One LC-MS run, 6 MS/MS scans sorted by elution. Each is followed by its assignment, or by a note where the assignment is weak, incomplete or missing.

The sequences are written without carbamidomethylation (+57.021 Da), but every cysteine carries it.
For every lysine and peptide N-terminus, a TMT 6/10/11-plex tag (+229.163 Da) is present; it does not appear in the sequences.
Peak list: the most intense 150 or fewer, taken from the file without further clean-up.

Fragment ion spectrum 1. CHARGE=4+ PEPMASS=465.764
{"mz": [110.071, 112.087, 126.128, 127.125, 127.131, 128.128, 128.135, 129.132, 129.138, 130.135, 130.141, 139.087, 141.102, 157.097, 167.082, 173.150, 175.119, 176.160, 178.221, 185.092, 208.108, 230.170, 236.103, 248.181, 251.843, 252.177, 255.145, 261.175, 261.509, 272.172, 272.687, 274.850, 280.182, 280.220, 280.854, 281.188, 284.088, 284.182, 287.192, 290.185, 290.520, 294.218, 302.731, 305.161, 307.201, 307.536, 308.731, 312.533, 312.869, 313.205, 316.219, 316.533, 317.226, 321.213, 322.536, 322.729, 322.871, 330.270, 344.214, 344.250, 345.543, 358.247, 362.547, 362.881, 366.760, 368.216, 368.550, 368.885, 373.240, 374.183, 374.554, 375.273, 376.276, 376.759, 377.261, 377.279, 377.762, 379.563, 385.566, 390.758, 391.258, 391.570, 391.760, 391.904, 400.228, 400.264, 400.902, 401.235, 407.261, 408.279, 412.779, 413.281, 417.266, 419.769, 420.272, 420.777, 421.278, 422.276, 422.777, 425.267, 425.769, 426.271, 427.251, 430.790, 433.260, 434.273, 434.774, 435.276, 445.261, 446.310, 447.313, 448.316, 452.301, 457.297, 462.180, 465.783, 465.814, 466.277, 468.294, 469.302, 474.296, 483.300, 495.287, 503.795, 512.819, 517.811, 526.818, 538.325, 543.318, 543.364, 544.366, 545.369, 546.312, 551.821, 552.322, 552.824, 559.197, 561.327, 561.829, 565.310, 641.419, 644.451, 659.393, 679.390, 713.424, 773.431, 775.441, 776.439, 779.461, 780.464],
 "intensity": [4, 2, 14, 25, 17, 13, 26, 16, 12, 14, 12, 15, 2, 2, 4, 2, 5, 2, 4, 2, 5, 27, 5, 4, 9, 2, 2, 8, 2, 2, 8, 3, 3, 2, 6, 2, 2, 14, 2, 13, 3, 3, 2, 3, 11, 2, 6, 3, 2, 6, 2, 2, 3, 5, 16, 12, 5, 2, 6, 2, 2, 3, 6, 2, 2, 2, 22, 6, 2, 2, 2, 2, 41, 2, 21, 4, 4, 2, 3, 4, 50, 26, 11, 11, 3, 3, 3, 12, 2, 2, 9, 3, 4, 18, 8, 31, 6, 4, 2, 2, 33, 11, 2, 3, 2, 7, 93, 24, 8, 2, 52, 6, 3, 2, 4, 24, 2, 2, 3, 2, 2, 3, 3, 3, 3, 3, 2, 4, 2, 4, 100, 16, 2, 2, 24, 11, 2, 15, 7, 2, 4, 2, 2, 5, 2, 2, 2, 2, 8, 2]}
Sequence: GKHSPSS[+79.9663]PPAK
Confidence in the match: low
Next best: GKHSPS[+79.9663]SPPAK, very low; GKHS[+79.9663]PSSPPAK, very low
The doubt is over which residue is modified.
Source protein: Cingulin-like protein 1 (Cgnl1, Q6AW69)
Annotation, taking the likeliest candidate: {"110.071": "immonium H", "126.128": "tag reporter", "127.125": "tag reporter", "127.131": "tag reporter", "128.128": "tag reporter", "128.135": "tag reporter", "129.132": "tag reporter", "129.138": "tag reporter", "130.135": "tag reporter", "130.141": "tag reporter", "157.097": "int SP-CO", "167.082": "int SP-H2O", "185.092": "int SP", "230.170": "whole tag", "261.175": "b(3)(3+)", "261.509": "b(3)(3+) iso1", "272.687": "y(3)(2+)", "287.192": "b(1)", "290.185": "b(4)(3+)", "290.520": "b(4)(3+) iso1", "321.213": "y(4)(2+)", "322.536": "b(5)(3+)", "322.729": "b(2)(2+)", "322.871": "b(5)(3+) iso1", "376.276": "y(1)", "377.279": "y(1) iso1", "391.258": "b(3)(2+)", "391.760": "b(3)(2+) iso1", "425.769": "b(4)-H2O(2+)", "426.271": "b(4)-H2O(2+) iso1", "434.774": "b(4)(2+)", "435.276": "b(4)(2+) iso1", "447.313": "y(2)", "448.316": "y(2) iso1", "474.296": "b(5)-H2O(2+)", "483.300": "b(5)(2+)", "517.811": "b(6)-H2O(2+)", "526.818": "b(6)(2+)", "544.366": "y(3)", "545.369": "y(3) iso1", "561.327": "b(7)-H3PO4(2+)", "561.829": "b(7)-H3PO4(2+) iso1", "641.419": "y(4)", "644.451": "b(2)"}

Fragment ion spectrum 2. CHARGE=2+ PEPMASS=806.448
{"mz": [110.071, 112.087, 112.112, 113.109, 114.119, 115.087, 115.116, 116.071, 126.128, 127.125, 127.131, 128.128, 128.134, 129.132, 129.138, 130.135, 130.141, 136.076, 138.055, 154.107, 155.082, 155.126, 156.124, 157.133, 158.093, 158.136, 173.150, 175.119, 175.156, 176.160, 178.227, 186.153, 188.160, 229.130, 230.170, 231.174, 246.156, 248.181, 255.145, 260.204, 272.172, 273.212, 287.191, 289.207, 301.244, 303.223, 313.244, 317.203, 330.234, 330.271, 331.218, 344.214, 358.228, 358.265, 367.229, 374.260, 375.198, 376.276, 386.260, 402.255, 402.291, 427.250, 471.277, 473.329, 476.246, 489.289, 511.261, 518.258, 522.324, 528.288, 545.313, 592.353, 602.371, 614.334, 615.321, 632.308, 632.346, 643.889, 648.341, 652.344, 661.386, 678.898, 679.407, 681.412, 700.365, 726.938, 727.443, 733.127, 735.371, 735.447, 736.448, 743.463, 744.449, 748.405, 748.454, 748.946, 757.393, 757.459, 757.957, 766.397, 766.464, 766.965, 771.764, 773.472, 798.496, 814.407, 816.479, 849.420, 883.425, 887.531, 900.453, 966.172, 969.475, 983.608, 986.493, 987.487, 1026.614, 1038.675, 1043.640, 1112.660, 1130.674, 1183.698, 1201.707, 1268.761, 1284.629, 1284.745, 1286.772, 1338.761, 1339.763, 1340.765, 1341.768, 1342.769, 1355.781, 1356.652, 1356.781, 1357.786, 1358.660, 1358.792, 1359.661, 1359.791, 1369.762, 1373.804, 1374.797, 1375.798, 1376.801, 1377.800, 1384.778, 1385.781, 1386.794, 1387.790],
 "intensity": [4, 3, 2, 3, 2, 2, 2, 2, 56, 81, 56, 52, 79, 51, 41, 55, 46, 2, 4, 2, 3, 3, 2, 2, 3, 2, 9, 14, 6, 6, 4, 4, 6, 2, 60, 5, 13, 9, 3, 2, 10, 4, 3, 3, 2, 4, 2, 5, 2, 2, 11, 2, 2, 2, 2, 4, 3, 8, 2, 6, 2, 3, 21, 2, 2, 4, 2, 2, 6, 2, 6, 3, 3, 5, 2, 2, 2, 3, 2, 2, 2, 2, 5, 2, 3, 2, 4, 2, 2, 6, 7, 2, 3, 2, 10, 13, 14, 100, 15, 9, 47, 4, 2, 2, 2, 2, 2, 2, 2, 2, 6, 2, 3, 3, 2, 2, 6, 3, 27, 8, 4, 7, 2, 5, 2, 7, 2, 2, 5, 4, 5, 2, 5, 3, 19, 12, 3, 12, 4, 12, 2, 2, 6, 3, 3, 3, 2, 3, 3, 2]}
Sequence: TAS[+79.9663]PLKTEAR
Confidence in the match: high
Cleavages seen: 7 of 9; Source protein: Anillin (Anln, Q8K298)
Annotation: {"112.087": "immonium R-NH3", "126.128": "tag reporter", "127.125": "tag reporter", "127.131": "tag reporter", "128.128": "tag reporter", "128.134": "tag reporter", "129.132": "tag reporter", "129.138": "tag reporter", "130.135": "tag reporter", "130.141": "tag reporter", "158.093": "y(1)-NH3", "175.119": "y(1)", "229.130": "y(2)-NH3", "230.170": "whole tag", "231.174": "whole tag iso1", "246.156": "y(2)", "303.223": "a(1)", "331.218": "b(1)", "374.260": "a(2)", "375.198": "y(3)", "402.255": "b(2)", "471.277": "b(3)-H3PO4", "476.246": "y(4)", "522.324": "y(7)(2+)", "592.353": "y(9)-H3PO4(2+)", "681.412": "b(5)-H3PO4", "757.459": "precursor-H3PO4(2+)", "757.957": "precursor-H3PO4(2+) iso1", "798.496": "int PLKTE", "816.479": "y(5)-NH3", "1026.614": "y(7)-NH3", "1038.675": "b(6)-H3PO4", "1043.640": "y(7)", "1112.660": "y(8)-H3PO4", "1183.698": "y(9)-H3PO4", "1268.761": "b(8)-H3PO4"}

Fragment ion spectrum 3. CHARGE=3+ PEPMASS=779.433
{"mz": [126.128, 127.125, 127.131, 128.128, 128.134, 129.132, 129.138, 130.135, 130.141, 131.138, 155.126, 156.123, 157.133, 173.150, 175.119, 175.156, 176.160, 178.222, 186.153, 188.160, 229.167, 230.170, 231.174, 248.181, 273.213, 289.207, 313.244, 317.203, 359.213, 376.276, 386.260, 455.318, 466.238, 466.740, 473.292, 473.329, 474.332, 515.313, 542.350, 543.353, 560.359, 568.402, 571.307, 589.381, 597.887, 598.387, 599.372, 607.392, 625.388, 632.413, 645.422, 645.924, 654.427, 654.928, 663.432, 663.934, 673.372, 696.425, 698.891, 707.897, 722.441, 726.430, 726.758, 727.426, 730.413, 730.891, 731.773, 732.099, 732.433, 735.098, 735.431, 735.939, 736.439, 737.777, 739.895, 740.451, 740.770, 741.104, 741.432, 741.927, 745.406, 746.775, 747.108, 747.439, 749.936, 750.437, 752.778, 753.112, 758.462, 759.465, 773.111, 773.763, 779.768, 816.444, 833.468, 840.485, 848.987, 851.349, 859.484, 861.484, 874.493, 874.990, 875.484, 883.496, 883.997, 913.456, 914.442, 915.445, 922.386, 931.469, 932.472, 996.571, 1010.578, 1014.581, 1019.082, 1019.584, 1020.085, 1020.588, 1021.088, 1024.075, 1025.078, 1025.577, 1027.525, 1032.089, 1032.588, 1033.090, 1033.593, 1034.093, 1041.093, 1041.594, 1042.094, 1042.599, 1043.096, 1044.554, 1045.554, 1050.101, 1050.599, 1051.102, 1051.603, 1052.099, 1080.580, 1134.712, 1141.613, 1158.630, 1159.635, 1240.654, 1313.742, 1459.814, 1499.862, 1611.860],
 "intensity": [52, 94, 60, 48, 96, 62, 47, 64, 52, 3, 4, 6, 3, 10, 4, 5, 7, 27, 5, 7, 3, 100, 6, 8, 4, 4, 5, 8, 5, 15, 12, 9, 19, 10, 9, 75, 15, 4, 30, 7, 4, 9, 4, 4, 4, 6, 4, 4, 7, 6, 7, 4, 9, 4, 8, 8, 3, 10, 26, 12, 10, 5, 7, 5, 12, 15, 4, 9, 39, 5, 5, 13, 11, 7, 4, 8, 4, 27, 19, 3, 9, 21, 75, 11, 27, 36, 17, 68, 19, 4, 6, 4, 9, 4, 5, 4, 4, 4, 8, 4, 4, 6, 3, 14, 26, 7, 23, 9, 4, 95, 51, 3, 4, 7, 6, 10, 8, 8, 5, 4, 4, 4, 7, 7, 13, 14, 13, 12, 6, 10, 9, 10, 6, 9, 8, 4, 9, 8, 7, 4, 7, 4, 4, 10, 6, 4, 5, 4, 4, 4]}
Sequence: ERTEADLPKPTS[+79.9663]PK
Confidence in the match: high
Cleavages seen: 11 of 13; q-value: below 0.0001
Annotation: {"126.128": "tag reporter", "127.125": "tag reporter", "127.131": "tag reporter", "128.128": "tag reporter", "128.134": "tag reporter", "129.132": "tag reporter", "129.138": "tag reporter", "130.135": "tag reporter", "130.141": "tag reporter", "131.138": "tag reporter", "230.170": "whole tag", "231.174": "whole tag iso1", "359.213": "b(1)", "376.276": "y(1)", "455.318": "y(2)-H2O", "466.238": "b(6)(2+)", "466.740": "b(6)(2+) iso1", "473.329": "y(2)", "474.332": "y(2) iso1", "515.313": "b(2)", "542.350": "y(3)-H3PO4", "543.353": "y(3)-H3PO4 iso1", "568.402": "int LPK", "571.307": "b(8)(2+)", "597.887": "y(7)-H3PO4(2+)", "654.427": "y(8)-H3PO4(2+)", "654.928": "y(8)-H3PO4(2+) iso1", "740.451": "y(5)-H3PO4", "745.406": "b(4)", "746.775": "precursor-H3PO4(3+)", "749.936": "b(9)(2+)", "750.437": "b(9)(2+) iso1", "773.763": "precursor-NH3(3+)", "816.444": "b(5)", "848.987": "b(11)(2+)", "883.496": "b(12)-H3PO4(2+)", "883.997": "b(12)-H3PO4(2+) iso1", "913.456": "b(6)-H2O", "914.442": "b(6)-NH3", "915.445": "b(6)-NH3 iso1", "931.469": "b(6)", "932.472": "b(6) iso1", "1027.525": "b(7)-NH3", "1044.554": "b(7)", "1045.554": "b(7) iso1", "1141.613": "b(8)"}

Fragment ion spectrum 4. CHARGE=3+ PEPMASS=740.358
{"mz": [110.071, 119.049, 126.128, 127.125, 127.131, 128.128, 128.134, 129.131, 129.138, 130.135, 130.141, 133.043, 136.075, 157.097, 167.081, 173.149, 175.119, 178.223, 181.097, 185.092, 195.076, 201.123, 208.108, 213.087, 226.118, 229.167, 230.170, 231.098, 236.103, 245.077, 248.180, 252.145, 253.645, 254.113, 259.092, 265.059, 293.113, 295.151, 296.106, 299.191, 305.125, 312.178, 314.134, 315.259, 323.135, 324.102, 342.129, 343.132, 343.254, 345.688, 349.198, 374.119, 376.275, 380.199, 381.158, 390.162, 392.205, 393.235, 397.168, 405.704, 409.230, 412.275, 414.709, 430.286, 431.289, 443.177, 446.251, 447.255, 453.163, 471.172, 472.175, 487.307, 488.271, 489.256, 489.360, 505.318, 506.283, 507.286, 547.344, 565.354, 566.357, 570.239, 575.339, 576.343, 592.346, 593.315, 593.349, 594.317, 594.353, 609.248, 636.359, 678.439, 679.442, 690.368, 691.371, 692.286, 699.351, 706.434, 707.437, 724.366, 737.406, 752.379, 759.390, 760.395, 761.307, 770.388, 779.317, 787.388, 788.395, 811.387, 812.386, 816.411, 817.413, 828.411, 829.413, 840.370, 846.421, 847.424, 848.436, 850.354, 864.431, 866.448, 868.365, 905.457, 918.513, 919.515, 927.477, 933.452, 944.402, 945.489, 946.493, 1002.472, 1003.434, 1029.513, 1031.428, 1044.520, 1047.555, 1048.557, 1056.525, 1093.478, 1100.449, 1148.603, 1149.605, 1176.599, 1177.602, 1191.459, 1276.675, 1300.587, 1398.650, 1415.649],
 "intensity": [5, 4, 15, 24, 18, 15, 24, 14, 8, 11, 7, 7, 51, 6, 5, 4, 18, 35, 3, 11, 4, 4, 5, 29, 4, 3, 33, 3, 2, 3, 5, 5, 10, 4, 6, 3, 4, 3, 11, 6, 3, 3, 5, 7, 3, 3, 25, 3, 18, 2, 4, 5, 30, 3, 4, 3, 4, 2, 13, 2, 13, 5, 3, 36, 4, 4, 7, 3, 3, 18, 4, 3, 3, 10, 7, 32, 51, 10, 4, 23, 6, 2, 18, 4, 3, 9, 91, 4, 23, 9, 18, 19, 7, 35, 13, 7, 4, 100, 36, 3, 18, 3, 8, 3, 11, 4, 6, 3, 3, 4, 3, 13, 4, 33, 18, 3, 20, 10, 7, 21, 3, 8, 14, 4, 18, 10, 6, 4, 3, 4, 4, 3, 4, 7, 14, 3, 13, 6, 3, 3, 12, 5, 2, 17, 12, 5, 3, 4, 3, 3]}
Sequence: ISYIPDEEVSS[+79.9663]PSPPHR
Confidence in the match: high
Cleavages seen: 14 of 16; Source protein: Insulin-like growth factor 2 mRNA-binding protein 2 (Igf2bp2, Q5SF07)
Annotation: {"110.071": "immonium H", "126.128": "tag reporter", "127.125": "tag reporter", "127.131": "tag reporter", "128.128": "tag reporter", "128.134": "tag reporter", "129.131": "tag reporter", "129.138": "tag reporter", "130.135": "tag reporter", "130.141": "tag reporter", "136.075": "immonium Y", "157.097": "int PS-CO", "167.081": "int PS-H2O", "175.119": "y(1)", "185.092": "int PS", "213.087": "int PD", "230.170": "whole tag", "231.098": "int EE-CO", "245.077": "int DE", "253.645": "y(4)(2+)", "259.092": "int EE", "265.059": "int S[+79.9663]P", "295.151": "y(2)-NH3", "312.178": "y(2)", "315.259": "a(1)", "342.129": "int PDE", "343.132": "int PDE iso1", "343.254": "b(1)", "345.688": "y(6)(2+)", "374.119": "int DEE", "380.199": "y(7)-H3PO4(2+)", "392.205": "y(3)-NH3", "409.230": "y(3)", "412.275": "b(2)-H2O", "430.286": "b(2)", "431.289": "b(2) iso1", "471.172": "int PDEE", "472.175": "int PDEE iso1", "488.271": "y(4)-H2O", "489.256": "y(4)-NH3", "506.283": "y(4)", "507.286": "y(4) iso1", "565.354": "a(3)", "566.357": "a(3) iso1", "570.239": "int PDEEV", "575.339": "b(3)-H2O", "576.343": "b(3)-H2O iso1", "593.315": "y(5)", "593.349": "b(3)", "594.317": "y(5) iso1", "594.353": "b(3) iso1", "678.439": "a(4)", "679.442": "a(4) iso1", "690.368": "y(6)", "691.371": "y(6) iso1", "706.434": "b(4)", "707.437": "b(4) iso1", "759.390": "y(7)-H3PO4", "760.395": "y(7)-H3PO4 iso1", "846.421": "y(8)-H3PO4", "847.424": "y(8)-H3PO4 iso1", "918.513": "b(6)", "919.515": "b(6) iso1", "944.402": "y(8)", "945.489": "y(9)-H3PO4", "946.493": "y(9)-H3PO4 iso1", "1047.555": "b(7)", "1048.557": "b(7) iso1", "1148.603": "a(8)", "1149.605": "a(8) iso1", "1176.599": "b(8)", "1177.602": "b(8) iso1", "1415.649": "y(13)-H3PO4"}

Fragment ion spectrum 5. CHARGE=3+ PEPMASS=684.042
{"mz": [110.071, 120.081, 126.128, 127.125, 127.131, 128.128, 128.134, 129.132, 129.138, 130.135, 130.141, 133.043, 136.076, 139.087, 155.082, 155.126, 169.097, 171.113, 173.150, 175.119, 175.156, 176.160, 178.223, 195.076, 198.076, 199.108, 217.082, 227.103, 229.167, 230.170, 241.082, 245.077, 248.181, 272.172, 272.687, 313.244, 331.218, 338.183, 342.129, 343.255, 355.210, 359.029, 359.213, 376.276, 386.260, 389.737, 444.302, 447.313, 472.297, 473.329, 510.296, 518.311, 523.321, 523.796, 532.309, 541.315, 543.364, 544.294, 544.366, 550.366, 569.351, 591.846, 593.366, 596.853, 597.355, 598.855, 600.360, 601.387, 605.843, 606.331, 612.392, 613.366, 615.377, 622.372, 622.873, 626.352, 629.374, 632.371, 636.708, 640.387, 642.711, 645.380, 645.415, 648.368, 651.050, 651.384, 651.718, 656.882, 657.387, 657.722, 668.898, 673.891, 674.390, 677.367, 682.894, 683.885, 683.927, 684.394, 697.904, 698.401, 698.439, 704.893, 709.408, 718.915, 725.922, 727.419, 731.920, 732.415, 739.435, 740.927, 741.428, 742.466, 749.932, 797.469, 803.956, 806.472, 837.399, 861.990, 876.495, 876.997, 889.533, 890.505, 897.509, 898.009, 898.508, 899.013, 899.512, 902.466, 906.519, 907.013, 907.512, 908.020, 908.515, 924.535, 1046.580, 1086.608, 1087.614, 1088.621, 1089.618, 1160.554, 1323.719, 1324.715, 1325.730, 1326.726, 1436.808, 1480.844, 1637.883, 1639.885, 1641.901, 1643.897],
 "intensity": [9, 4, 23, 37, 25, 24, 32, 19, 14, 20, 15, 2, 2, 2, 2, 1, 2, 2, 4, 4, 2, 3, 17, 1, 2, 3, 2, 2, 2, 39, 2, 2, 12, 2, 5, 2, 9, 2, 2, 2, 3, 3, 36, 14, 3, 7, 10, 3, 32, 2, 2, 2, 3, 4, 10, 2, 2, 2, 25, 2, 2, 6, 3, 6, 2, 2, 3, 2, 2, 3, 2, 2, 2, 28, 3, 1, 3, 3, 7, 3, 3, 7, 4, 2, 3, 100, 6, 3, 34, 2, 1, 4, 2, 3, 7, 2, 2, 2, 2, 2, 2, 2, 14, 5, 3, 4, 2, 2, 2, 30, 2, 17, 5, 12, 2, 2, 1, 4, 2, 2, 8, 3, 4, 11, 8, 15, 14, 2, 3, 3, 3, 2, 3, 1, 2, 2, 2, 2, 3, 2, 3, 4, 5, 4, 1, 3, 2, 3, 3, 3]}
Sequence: EIPAS[+79.9663]PTRFPTPAK
Confidence in the match: medium
Next best: EIPASPT[+79.9663]RFPTPAK, very low
The doubt is over which residue is modified.
Source protein: Maternal embryonic leucine zipper kinase (Melk, Q61846)
Annotation, taking the likeliest candidate: {"120.081": "immonium F", "126.128": "tag reporter", "127.125": "tag reporter", "127.131": "tag reporter", "128.128": "tag reporter", "128.134": "tag reporter", "129.132": "tag reporter", "129.138": "tag reporter", "130.135": "tag reporter", "130.141": "tag reporter", "169.097": "int PA", "171.113": "int PT-CO", "199.108": "int PT", "230.170": "whole tag", "272.687": "y(3)(2+)", "331.218": "a(1)", "355.210": "int PTR", "359.213": "b(1)", "376.276": "y(1)", "444.302": "a(2)", "447.313": "y(2)", "472.297": "b(2)", "523.321": "y(7)(2+)", "532.309": "b(8)-H3PO4(2+)", "544.366": "y(3)", "569.351": "b(3)", "605.843": "b(9)-H3PO4(2+)", "612.392": "a(4)", "613.366": "y(9)-H2O(2+)", "622.372": "y(9)(2+)", "622.873": "y(9)(2+) iso1", "640.387": "b(4)", "645.415": "y(4)", "651.384": "precursor-H3PO4(3+)", "651.718": "precursor-H3PO4(3+) iso1", "656.882": "y(10)-H3PO4(2+)", "704.893": "b(11)-H3PO4(2+)", "709.408": "b(5)-H3PO4", "740.927": "y(12)-H3PO4(2+)", "741.428": "y(12)-H3PO4(2+) iso1", "742.466": "y(5)", "797.469": "y(13)-H3PO4(2+)", "889.533": "y(6)", "1480.844": "y(12)-H3PO4"}

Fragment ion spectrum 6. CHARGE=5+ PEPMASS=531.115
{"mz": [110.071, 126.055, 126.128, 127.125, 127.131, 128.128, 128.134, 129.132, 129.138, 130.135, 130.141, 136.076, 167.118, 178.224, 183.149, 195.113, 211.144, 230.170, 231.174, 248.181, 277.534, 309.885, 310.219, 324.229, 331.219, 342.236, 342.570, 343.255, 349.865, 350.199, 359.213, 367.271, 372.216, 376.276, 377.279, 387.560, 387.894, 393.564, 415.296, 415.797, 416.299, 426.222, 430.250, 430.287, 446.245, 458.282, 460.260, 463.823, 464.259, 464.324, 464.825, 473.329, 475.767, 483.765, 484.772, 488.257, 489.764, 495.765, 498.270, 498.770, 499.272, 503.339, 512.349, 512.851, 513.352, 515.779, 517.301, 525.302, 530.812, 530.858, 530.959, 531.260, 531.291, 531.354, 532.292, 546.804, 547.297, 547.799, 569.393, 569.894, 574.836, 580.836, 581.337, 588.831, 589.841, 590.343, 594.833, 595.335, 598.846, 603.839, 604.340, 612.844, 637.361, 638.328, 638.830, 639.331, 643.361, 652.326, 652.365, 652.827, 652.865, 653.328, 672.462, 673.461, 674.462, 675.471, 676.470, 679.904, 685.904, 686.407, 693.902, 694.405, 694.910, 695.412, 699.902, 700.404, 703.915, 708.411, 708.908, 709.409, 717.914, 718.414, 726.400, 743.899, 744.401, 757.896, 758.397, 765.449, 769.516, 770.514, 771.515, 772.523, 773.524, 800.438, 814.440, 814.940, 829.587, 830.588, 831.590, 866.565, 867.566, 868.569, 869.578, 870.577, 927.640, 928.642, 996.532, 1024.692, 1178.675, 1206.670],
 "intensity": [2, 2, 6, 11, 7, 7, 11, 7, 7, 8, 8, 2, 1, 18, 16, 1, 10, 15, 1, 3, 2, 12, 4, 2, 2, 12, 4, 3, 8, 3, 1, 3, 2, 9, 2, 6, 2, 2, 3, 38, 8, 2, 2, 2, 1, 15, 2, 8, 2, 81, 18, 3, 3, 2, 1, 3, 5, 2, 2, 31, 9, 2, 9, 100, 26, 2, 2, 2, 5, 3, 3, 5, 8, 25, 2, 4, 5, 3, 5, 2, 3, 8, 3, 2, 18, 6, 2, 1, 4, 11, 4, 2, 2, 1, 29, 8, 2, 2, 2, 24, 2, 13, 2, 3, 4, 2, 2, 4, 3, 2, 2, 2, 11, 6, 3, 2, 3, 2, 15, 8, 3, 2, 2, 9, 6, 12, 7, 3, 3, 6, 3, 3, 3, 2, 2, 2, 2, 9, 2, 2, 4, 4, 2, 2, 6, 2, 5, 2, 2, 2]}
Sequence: LDERPSS[+79.9663]PIPLLPPPKK
Confidence in the match: fairly high
Cleavages seen: 11 of 16; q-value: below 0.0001
Annotation: {"126.128": "tag reporter", "127.125": "tag reporter", "127.131": "tag reporter", "128.128": "tag reporter", "128.134": "tag reporter", "129.132": "tag reporter", "129.138": "tag reporter", "130.135": "tag reporter", "130.141": "tag reporter", "167.118": "int PP-CO", "183.149": "int PI-CO", "195.113": "int PP", "211.144": "int PI", "230.170": "whole tag", "231.174": "whole tag iso1", "277.534": "y(3)(3+)", "309.885": "y(4)(3+)", "310.219": "y(4)(3+) iso1", "324.229": "int IPL", "342.236": "y(5)(3+)", "342.570": "y(5)(3+) iso1", "343.255": "b(1)", "367.271": "y(2)(2+)", "372.216": "b(4)(2+)", "376.276": "y(1)", "377.279": "y(1) iso1", "415.797": "y(3)(2+)", "416.299": "y(3)(2+) iso1", "430.287": "a(2)", "458.282": "b(2)", "464.259": "b(6)(2+)", "464.324": "y(4)(2+)", "464.825": "y(4)(2+) iso1", "498.770": "b(7)-H3PO4(2+)", "499.272": "b(7)-H3PO4(2+) iso1", "512.851": "y(5)(2+)", "513.352": "y(5)(2+) iso1", "547.297": "b(8)-H3PO4(2+)", "547.799": "b(8)-H3PO4(2+) iso1", "569.393": "y(6)(2+)", "569.894": "y(6)(2+) iso1", "603.839": "b(9)-H3PO4(2+)", "604.340": "b(9)-H3PO4(2+) iso1", "652.365": "b(10)-H3PO4(2+)", "652.827": "b(9)(2+)", "652.865": "b(10)-H3PO4(2+) iso1", "653.328": "b(9)(2+) iso1", "674.462": "y(8)(2+)", "708.908": "b(11)-H3PO4(2+)", "709.409": "b(11)-H3PO4(2+) iso1", "726.400": "b(4)-NH3", "757.896": "b(11)(2+)", "758.397": "b(11)(2+) iso1", "765.449": "b(12)-H3PO4(2+)", "814.440": "b(12)(2+)", "814.940": "b(12)(2+) iso1", "830.588": "y(3)", "831.590": "y(3) iso1", "927.640": "y(4)", "928.642": "y(4) iso1", "996.532": "b(7)-H3PO4", "1024.692": "y(5)", "1206.670": "b(9)-H3PO4"}

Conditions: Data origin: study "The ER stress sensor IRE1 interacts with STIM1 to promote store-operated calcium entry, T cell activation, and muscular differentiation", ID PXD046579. This one is from Mus musculus. Phosphoproteomic comparison of IRE1 knockout mouse embryonic fibroblasts with knockout cells re-expressing HA-tagged IRE1, grown in 25 mM glucose medium. Biological replicates of both genotypes were TMT-labelled, pooled and analysed in a single multiplexed run after phosphopeptide enrichment. Recorded for this sample: strain: mouse embryonic fibroblasts; material: cells; medium: 25 mM glucose medium; extract: Fe-NTA phosphopeptide enrichment; mixed genotypes: IRE1 knockout and IRE1 knockout with IRE1-HA re-expression. Digestion was done with trypsin. Recorded with HCD fragmentation (instrument: Orbitrap Fusion Lumos).